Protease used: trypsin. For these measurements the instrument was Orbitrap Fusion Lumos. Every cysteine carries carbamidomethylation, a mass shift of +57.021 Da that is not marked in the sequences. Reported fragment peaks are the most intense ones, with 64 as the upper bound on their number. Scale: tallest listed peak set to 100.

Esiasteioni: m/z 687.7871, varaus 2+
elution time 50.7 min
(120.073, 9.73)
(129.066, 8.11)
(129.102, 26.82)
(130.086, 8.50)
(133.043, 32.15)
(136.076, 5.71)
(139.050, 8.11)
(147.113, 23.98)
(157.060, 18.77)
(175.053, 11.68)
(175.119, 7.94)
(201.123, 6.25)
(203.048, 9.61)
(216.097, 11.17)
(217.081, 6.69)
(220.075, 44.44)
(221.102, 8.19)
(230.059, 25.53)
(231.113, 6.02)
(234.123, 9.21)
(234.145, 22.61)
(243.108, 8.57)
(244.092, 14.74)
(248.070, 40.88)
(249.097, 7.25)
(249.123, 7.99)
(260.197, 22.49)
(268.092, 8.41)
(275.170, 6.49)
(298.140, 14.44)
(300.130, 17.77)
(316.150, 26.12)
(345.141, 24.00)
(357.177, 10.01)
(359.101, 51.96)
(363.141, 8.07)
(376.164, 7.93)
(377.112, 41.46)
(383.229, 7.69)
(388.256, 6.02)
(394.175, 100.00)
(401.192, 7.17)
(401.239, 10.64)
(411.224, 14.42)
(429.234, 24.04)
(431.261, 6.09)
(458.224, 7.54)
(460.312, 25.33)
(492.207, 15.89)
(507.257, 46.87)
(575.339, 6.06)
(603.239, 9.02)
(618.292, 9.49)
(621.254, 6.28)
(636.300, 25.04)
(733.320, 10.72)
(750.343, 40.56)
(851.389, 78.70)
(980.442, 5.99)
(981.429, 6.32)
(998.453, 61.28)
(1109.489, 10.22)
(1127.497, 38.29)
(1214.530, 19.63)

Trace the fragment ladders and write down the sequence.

With a charge of 2+, the precursor at m/z 687.7871 amounts to 1373.560 Da as a neutral molecule.

y series, C-terminal end first, starting from the mass of water plus a proton (19.018):
y1 147.113: +128.095 = K
y2 234.145: +87.032 = S
y3 394.175: +160.030 = C(+57.02)
y4 507.257: +113.082 = L/I
y5 636.300: +129.043 = E
y6 750.343: +114.043 = N
y7 851.389: +101.046 = T
y8 998.453: +147.064 = F
y9 1127.497: +129.044 = E
y10 1214.530: +87.033 = S
From the end of the y ladder to the whole peptide (MH+): 160.04 = C(+57.02)

b series | from N-terminus | start H+ (1.007):
b2 248.070: +247.063 = a gap that fits C(+57.02) + S (order open)
b3 377.112: +129.042 = E

Assigned peptide CSEFTNEICSK, theoretical mass 1373.559 Da. Note that the steps do not separate L from I.

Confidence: 0.99
Annotation: y3 = 394.175, y7 = 851.389, y8 = 998.453, b3-H2O = 359.101, y4 = 507.257, a2 = 220.075, b3 = 377.112, b2 = 248.070, y6 = 750.343, y9 = 1127.497, a1 = 133.043, y1-H2O = 129.102, b2-H2O = 230.059, y5 = 636.300, internal-TNE = 345.141, y1 = 147.113, y2 = 234.145, y10 = 1214.530, internal-EFTN = 492.207, internal-NE = 244.092, internal-TN = 216.097, y6-NH3 = 733.320, y9-H2O = 1109.489, internal-NEI = 357.177, y5-H2O = 618.292, y1-NH3 = 130.086, internal-FT = 249.123, y3-H2O = 376.164, internal-TNEI = 458.224, internal-SE = 217.081, y8-NH3 = 981.429, internal-FT-H2O = 231.113, y8-H2O = 980.442